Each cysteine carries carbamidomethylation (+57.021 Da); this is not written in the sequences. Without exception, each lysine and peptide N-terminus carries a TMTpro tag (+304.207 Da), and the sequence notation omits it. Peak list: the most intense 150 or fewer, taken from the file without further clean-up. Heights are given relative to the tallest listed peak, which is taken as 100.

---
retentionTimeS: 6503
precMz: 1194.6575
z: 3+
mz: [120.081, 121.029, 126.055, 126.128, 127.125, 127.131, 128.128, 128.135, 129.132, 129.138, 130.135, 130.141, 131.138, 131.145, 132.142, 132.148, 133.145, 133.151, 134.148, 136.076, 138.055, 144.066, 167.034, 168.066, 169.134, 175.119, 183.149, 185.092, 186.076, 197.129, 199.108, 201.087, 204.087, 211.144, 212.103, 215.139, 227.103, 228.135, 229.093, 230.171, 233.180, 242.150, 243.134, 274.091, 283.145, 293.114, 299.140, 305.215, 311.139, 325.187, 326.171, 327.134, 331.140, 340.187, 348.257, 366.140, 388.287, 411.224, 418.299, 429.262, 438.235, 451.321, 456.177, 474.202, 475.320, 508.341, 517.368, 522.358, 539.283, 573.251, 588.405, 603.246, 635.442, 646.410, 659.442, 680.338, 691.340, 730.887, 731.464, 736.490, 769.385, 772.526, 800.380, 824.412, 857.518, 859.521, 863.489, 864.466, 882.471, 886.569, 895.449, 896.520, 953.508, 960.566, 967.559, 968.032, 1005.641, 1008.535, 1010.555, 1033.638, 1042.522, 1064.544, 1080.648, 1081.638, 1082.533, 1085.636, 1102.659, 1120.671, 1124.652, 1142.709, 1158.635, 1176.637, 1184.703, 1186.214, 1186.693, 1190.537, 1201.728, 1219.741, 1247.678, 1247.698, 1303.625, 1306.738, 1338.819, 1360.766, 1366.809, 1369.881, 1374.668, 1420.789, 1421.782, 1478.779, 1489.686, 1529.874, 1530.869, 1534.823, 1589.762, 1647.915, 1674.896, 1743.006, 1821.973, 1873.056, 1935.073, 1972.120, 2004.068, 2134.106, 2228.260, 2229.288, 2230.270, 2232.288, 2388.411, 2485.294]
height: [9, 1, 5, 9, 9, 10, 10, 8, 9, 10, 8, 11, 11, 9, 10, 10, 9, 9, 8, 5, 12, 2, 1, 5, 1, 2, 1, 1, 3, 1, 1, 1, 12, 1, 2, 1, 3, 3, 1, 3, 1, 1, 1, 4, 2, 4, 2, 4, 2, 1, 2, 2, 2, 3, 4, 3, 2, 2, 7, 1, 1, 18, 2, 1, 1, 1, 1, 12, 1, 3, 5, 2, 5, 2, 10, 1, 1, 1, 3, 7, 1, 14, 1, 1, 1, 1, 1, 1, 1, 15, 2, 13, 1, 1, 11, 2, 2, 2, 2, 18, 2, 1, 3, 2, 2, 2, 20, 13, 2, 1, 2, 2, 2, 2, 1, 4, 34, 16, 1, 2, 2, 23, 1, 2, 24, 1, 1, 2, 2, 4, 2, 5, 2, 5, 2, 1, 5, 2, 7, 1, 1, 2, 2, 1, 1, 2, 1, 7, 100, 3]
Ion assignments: 451.321 [y1 +K]; 522.358 [y2 +A]; 635.442 [y3 +L]; 736.490 [y4 +T]; 896.520 [y5 +C]; 967.559 [y6 +A]; 1080.648 [y7 +L]; 1306.738 [y9 +PE]; 1420.789 [y10 +N]; 1534.823 [y11 +N]; 1647.915 [y12 +L]; 418.299 [b1 +L]; 475.320 [b2 +G]; 588.405 [b3 +L]; 659.442 [b4 +A]; 772.526 [b5 +L]; 886.569 [b6 +N]; 1033.638 [b7 +F]; 1120.671 [b8 +S]; 1219.741 [b9 +V]; 1366.809 [b10 +F]; 1529.874 [b11 +Y]; 1821.973 [b13 +YE]; 1935.073 [b14 +I]; 1102.659 [b8-H2O]; 1201.728 [b9-H2O]; 2485.294 [b19-NH3]; 1005.641 [a7]; 1338.819 [a10]; 197.129 [internal-TL-H2O]; 199.108 [internal-PE-CO]; 212.103 [internal-NP]; 215.139 [internal-TL]; 227.103 [internal-PE]; 228.135 [internal-LN]; 229.093 [internal-NN]; 242.150 [internal-GLA]; 243.134 [internal-EI]; 283.145 [internal-FY-CO]; 293.114 [internal-YE]; 299.140 [internal-YY-CO]; 311.139 [internal-FY]; 327.134 [internal-YY]; 340.187 [internal-PEL]; 411.224 [internal-PELA]; 456.177 [internal-YYE]; 474.202 [internal-FYY]; 603.246 [internal-FYYE]; 120.081 [immonium F]; 136.076 [immonium Y]; 305.215 [intact tag]; 126.128 [tag reporter]; 127.125 [tag reporter]; 127.131 [tag reporter]; 128.128 [tag reporter]; 128.135 [tag reporter]; 129.132 [tag reporter]; 129.138 [tag reporter]; 130.135 [tag reporter]; 130.141 [tag reporter]; 131.138 [tag reporter]; 131.145 [tag reporter]; 132.142 [tag reporter]; 132.148 [tag reporter]; 133.145 [tag reporter]; 133.151 [tag reporter]; 134.148 [tag reporter]; 1421.782 [y10 isotope]; 1530.869 [b11 isotope]
Proposed sequence: LGLALNFSVFYYEILNNPELACTLAK (0.99)
Calculated mass: 3580.9501 Da
Error: +0.2 ppm
Species: Rattus norvegicus

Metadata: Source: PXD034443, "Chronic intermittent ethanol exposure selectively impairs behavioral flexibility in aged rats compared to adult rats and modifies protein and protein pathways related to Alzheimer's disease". Sample from Rattus norvegicus. Conditions of this sample: material: hippocampus; time: young adult (8 weeks old at start); tmt mix: ethanol gavage and water gavage rats; fraction: 2. Digest: trypsin. Spectra from Q Exactive HF.